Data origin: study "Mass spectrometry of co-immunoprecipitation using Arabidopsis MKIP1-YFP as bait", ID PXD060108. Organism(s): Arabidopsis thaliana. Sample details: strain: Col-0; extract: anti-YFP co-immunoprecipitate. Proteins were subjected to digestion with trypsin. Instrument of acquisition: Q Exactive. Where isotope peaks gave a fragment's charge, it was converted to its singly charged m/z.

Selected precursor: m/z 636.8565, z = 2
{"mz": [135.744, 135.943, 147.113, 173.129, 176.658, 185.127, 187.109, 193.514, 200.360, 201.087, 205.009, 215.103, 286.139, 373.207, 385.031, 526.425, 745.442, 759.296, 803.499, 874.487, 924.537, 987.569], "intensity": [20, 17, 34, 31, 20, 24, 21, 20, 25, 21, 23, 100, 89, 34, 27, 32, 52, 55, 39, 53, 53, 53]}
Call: VDALEAELIATK 90%
Modifications: none
Chemical formula: C56H97N13O20
Theoretical neutral mass: 1271.6973 Da
Precursor mass error: +0.9 ppm
Intensity explained: 53%
Backbone bonds with an ion: 5 of 11
Annotation: y1 at 147.113 | internal-AL at 185.127 | a2 at 187.109 | internal-EA at 201.087 | b2 at 215.103 | b3 at 286.139 | y7 at 745.442 | y8 at 874.487 | y9 at 987.569